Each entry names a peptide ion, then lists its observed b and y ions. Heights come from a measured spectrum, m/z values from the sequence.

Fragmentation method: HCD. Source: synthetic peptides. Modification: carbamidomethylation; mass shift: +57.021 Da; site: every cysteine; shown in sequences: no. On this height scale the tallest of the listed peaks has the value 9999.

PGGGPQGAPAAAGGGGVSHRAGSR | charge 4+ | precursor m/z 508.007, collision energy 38
(549.2816, 9999) "y(12)++"
(620.3187, 6127) "y(14)++"
(584.8001, 6069) "y(13)++"
(704.3636, 4973) "y(16)++"
(655.8372, 4035) "y(15)++"
(622.2944, 3535) "b(8)"
(520.7709, 2539) "y(11)++"
(551.2573, 2314) "b(7)"
(790.3842, 1271) "b(10)"
(492.2601, 1114) "y(10)++"
(269.1244, 973) "b(4)"
(494.2358, 883) "b(6)"
(469.9115, 862) "y(16)+++"
(861.4213, 723) "b(11)"
(175.1190, 654) "y(1)"
(390.2025, 620) "y(13)+++"
(390.2096, 620) "y(4)"
(385.7044, 599) "y(7)++"
(463.7494, 428) "y(9)++"
(768.3929, 289) "y(18)++"
(366.1772, 281) "b(5)"
(319.1725, 215) "y(3)"
(366.5235, 212) "y(12)+++"
(347.5163, 208) "y(11)+++"
(342.1884, 202) "y(6)++"
(212.1030, 145) "b(3)"
(435.2386, 140) "y(8)++"
(770.4016, 126) "y(7)"
(328.5092, 113) "y(10)+++"
(683.3696, 113) "y(6)"
(719.3471, 90) "b(9)"
(555.2839, 77) "y(19)+++"
(309.5020, 63) "y(9)+++"
(966.4808, 62) "y(23)++"
(909.4594, 61) "y(21)++"
(546.3107, 48) "y(5)"
(739.8822, 47) "y(17)++"
(273.6590, 39) "y(5)++"

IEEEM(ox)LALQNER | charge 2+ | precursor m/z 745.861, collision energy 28
(730.3842, 9999) "y(6)"
(659.3471, 7509) "y(5)"
(843.4683, 5410) "y(7)"
(546.2631, 5019) "y(4)"
(243.1339, 4304) "b(2)"
(418.2045, 2846) "y(3)"
(990.5037, 2761) "y(8)"
(1248.5889, 2700) "y(10)"
(1119.5463, 2026) "y(9)"
(501.2191, 1570) "b(4)"
(372.1765, 1532) "b(3)"
(648.2545, 1139) "b(5)"
(832.3757, 1056) "b(7)"
(175.1190, 873) "y(1)"
(304.1616, 726) "y(2)"
(761.3386, 645) "b(6)"
(1377.6315, 553) "y(11)"
(495.7555, 366) "y(8)++"
(945.4598, 341) "b(8)"
(624.7981, 286) "y(10)++"
(689.3194, 250) "y(11)++"
(560.2768, 218) "y(9)++"
(1073.5183, 162) "b(9)"
(1316.6039, 46) "b(11)"
(422.2378, 31) "y(7)++"

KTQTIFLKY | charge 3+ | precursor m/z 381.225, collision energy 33
(310.1761, 9999) "y(2)"
(459.2562, 4009) "b(4)"
(182.0812, 3779) "y(1)"
(570.3286, 2692) "y(4)"
(423.2602, 2259) "y(3)"
(230.1499, 1543) "b(2)"
(358.2085, 1385) "b(3)"
(572.3402, 748) "b(5)"
(285.6679, 528) "y(4)++"

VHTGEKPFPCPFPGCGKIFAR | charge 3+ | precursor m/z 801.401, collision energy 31
(1005.5298, 9999) "y(9)"
(237.1346, 4558) "b(2)"
(503.2686, 4160) "y(9)++"
(1249.6510, 3215) "y(11)"
(175.1190, 2273) "y(1)"
(1083.5348, 2253) "y(19)++"
(908.4771, 1562) "y(8)"
(625.3292, 1359) "y(11)++"
(896.4625, 1256) "b(8)"
(753.8708, 1122) "y(13)++"
(338.1823, 1048) "b(3)"
(577.2766, 990) "b(10)++"
(1153.5459, 953) "b(10)"
(851.4556, 925) "y(7)"
(1506.7345, 922) "y(13)"
(1152.5983, 820) "y(10)"
(1750.8556, 731) "y(15)"
(576.8028, 651) "y(10)++"
(524.2463, 624) "b(5)"
(1409.6816, 618) "y(12)"
(875.9315, 604) "y(15)++"
(691.4250, 591) "y(6)"
(652.3413, 582) "b(6)"
(1004.5002, 544) "y(17)++"
(705.3445, 458) "y(12)++"
(454.7422, 457) "y(8)++"
(827.4051, 392) "y(14)++"
(749.3940, 390) "b(7)"
(993.5153, 388) "b(9)"

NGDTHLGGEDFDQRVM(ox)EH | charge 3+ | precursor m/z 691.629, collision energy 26
(718.2990, 9999) "y(12)++"
(408.1951, 8271) "y(6)++"
(156.0768, 7348) "y(1)"
(774.8410, 4899) "y(13)++"
(539.2427, 4602) "y(8)++"
(638.2892, 3869) "b(6)"
(525.2052, 3198) "b(5)"
(843.3705, 3174) "y(14)++"
(959.4052, 2419) "b(17)++"
(1258.4971, 1904) "b(12)"
(996.4017, 1684) "b(10)"
(172.0717, 1387) "b(2)"
(893.8943, 1241) "y(15)++"
(894.8839, 1194) "b(16)++"
(287.0986, 1148) "b(3)"
(689.7883, 1112) "y(11)++"
(388.1463, 1108) "b(4)"
(596.7562, 1088) "y(9)++"
(285.1194, 898) "y(2)"
(951.4078, 887) "y(16)++"
(695.3107, 777) "b(7)"
(821.3662, 604) "b(15)++"
(771.8320, 400) "b(14)++"
(815.3829, 395) "y(6)"
(432.1548, 393) "y(3)"
(930.4098, 391) "y(7)"
(881.3748, 323) "b(9)"
(531.2231, 298) "y(4)"
(752.3322, 274) "b(8)"
(979.9185, 211) "y(17)++"
(465.7085, 161) "y(7)++"

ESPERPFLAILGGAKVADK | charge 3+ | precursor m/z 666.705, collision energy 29
(745.4203, 9999) "y(8)"
(514.2640, 4995) "b(9)++"
(1027.5208, 4987) "b(9)"
(858.5043, 4982) "y(9)"
(429.7558, 4004) "y(9)++"
(1140.6047, 3022) "b(10)"
(570.8060, 2486) "b(10)++"
(891.5173, 2479) "y(17)++"
(373.2138, 1965) "y(8)++"
(688.3988, 1647) "y(7)"
(147.1128, 1466) "y(1)"
(486.2979, 1116) "y(10)++"
(926.5018, 1089) "b(18)++"
(432.2453, 798) "y(4)"
(478.7455, 794) "b(8)++"
(971.5884, 780) "y(10)"
(217.0819, 714) "b(2)"
(956.4836, 655) "b(8)"
(262.1397, 611) "y(2)"
(627.3481, 607) "b(11)++"
(521.8164, 592) "y(11)++"
(344.7030, 522) "y(7)++"
(1042.6255, 424) "y(11)"
(560.3402, 408) "y(5)"
(1253.6888, 408) "b(11)"
(333.1768, 385) "y(3)"
(655.8588, 377) "b(12)++"
(631.3774, 371) "y(6)"
(833.4698, 360) "b(16)++"
(868.9883, 292) "b(17)++"
(843.3995, 277) "b(7)"
(935.0333, 240) "y(18)++"
(778.4696, 164) "y(15)++"
(1310.7103, 140) "b(12)"
(842.9908, 121) "y(16)++"

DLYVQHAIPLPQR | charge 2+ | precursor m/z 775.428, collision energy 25
(610.3671, 9999) "y(5)"
(940.4887, 5058) "b(8)"
(794.4883, 3845) "y(7)"
(931.5472, 3733) "y(8)"
(392.1816, 3728) "b(3)"
(723.4512, 3166) "y(6)"
(827.4046, 2944) "b(7)"
(400.2303, 2536) "y(3)"
(717.9144, 2221) "y(12)++"
(1059.6058, 2167) "y(9)"
(579.8408, 2138) "y(10)++"
(661.3724, 1985) "y(11)++"
(756.3675, 1974) "b(6)"
(491.2500, 1593) "b(4)"
(466.2773, 1313) "y(8)++"
(1150.6255, 975) "b(10)"
(175.1190, 832) "y(1)"
(530.3065, 814) "y(9)++"
(229.1183, 809) "b(2)"
(619.3086, 705) "b(5)"
(1158.6742, 534) "y(10)"
(513.3143, 237) "y(4)"
(1321.7375, 120) "y(11)"
(1375.7368, 107) "b(12)"

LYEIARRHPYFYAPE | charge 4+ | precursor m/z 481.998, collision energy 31
(723.8857, 9999) "b(11)++"
(805.4174, 7568) "b(12)++"
(245.1132, 7363) "y(2)"
(650.3515, 2949) "b(10)++"
(482.9262, 1017) "b(11)+++"
(433.9034, 764) "b(10)+++"
(148.0604, 750) "y(1)"
(840.9359, 551) "b(13)++"
(520.2934, 417) "b(8)++"
(277.1547, 361) "b(2)"
(537.2806, 175) "b(12)+++"
(760.3939, 113) "y(12)++"
(560.9597, 85) "b(13)+++"
(902.5207, 71) "b(7)"
(316.1503, 63) "y(3)"
(568.8198, 61) "b(9)++"
(406.1973, 41) "b(3)"

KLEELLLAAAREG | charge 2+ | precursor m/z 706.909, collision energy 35
(687.3784, 9999) "y(7)"
(800.4625, 8658) "y(8)"
(574.2944, 8581) "y(6)"
(1171.6317, 7459) "y(11)"
(913.5466, 5103) "y(9)"
(1042.5891, 3891) "y(10)"
(503.2572, 3671) "y(5)"
(1284.7158, 3533) "y(12)"
(242.1863, 2382) "b(2)"
(457.2769, 2106) "y(9)++"
(613.3555, 1858) "b(5)"
(432.2201, 1721) "y(4)"
(726.4396, 1385) "b(6)"
(500.2715, 1354) "b(4)"
(586.3195, 1089) "y(11)++"
(839.5237, 825) "b(7)"
(361.1830, 758) "y(3)"
(604.8717, 554) "b(11)++"
(669.3930, 547) "b(12)++"
(910.5608, 366) "b(8)"
(981.5979, 197) "b(9)"
(344.1928, 165) "y(7)++"
(205.0819, 128) "y(2)"

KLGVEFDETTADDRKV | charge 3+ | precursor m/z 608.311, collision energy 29
(791.3732, 9999) "y(14)++"
(703.3734, 9216) "y(6)"
(804.4210, 7238) "y(7)"
(632.3362, 7129) "y(5)"
(847.9152, 5103) "y(15)++"
(789.4141, 4617) "b(7)"
(918.4567, 4129) "b(8)"
(517.3093, 3707) "y(4)"
(402.7141, 3674) "y(7)++"
(905.4687, 3179) "y(8)"
(596.2982, 3029) "b(11)++"
(453.2380, 2768) "y(8)++"
(352.1903, 2471) "y(6)++"
(713.3282, 2421) "y(12)++"
(402.2823, 2121) "y(3)"
(527.3188, 1791) "b(5)"
(1019.5044, 1713) "b(9)"
(648.8069, 1582) "y(11)++"
(201.6448, 1544) "y(3)++"
(674.3872, 1498) "b(6)"
(517.7593, 1301) "y(9)++"
(242.1863, 1212) "b(2)"
(398.2762, 1169) "b(4)"
(1034.5112, 1031) "y(9)"
(259.1583, 937) "y(4)++"
(1149.5382, 796) "y(10)"
(853.4232, 740) "b(15)++"
(118.0863, 723) "y(1)"
(1120.5521, 645) "b(10)"
(316.6718, 644) "y(5)++"
(762.8625, 634) "y(13)++"
(459.7320, 519) "b(8)++"
(510.2558, 479) "b(9)++"
(395.2107, 478) "b(7)++"
(246.1812, 362) "y(2)"
(1296.6067, 272) "y(11)"
(299.2078, 195) "b(3)"
(337.6972, 123) "b(6)++"

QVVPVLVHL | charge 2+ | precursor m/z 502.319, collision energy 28
(677.4344, 9999) "y(6)"
(339.2209, 7758) "y(6)++"
(269.1608, 4736) "y(2)"
(776.5029, 3647) "y(7)"
(228.1343, 3520) "b(2)"
(481.3133, 1448) "y(4)"
(327.2027, 1351) "b(3)"
(368.2292, 1141) "y(3)"
(132.1019, 1096) "y(1)"
(580.3817, 686) "y(5)"
(388.7551, 470) "y(7)++"
(436.7713, 350) "b(8)++"
(875.5713, 340) "y(8)"